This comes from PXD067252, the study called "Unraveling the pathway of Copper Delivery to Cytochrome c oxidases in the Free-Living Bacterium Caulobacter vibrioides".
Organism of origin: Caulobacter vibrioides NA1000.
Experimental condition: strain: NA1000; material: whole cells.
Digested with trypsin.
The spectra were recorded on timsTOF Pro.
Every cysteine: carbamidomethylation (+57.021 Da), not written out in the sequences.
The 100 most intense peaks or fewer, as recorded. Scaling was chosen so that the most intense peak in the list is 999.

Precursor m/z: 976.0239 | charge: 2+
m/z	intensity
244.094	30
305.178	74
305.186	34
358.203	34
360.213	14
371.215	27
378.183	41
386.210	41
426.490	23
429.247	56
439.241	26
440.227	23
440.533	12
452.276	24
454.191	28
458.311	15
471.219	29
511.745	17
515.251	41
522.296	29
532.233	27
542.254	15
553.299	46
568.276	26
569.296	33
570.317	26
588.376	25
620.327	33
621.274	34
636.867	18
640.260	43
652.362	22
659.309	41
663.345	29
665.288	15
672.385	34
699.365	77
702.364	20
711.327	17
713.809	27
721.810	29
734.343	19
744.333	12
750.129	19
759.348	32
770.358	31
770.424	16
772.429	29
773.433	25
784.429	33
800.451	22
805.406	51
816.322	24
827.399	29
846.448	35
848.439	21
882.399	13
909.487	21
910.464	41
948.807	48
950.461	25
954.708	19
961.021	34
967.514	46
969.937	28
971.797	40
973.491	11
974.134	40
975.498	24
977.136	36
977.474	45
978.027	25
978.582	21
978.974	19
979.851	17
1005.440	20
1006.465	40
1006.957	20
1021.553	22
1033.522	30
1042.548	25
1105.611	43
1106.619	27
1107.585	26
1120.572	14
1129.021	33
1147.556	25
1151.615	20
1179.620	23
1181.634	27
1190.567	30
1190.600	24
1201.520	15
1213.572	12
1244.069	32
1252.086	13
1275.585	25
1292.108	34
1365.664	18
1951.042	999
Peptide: SAGGIALEFPVHPIQETGK [90%]
Chemical formula: C88H139N23O27
Calculated monoisotopic mass: 1950.0211 Da
Intensity explained: 40%
Backbone bonds with an ion: 7 of 18
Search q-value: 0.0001
Protein's organism: Caulobacter vibrioides
Observed mass: 1950.033 Da
Peak identities: y3 = 305.186 | y7 = 772.429 | y8 = 909.487 | y10 = 1105.611 | y10^2 = 553.299 | b5 = 386.210 | b7 = 570.317 | b8 = 699.365 | b9 = 846.448 | b11 = 1042.548 | b12 = 1179.620 | b6-18 = 439.241 | prec-17^2 = 967.514 | prec = 1951.042 | y7 iso1 = 773.433 | y10 iso1 = 1106.619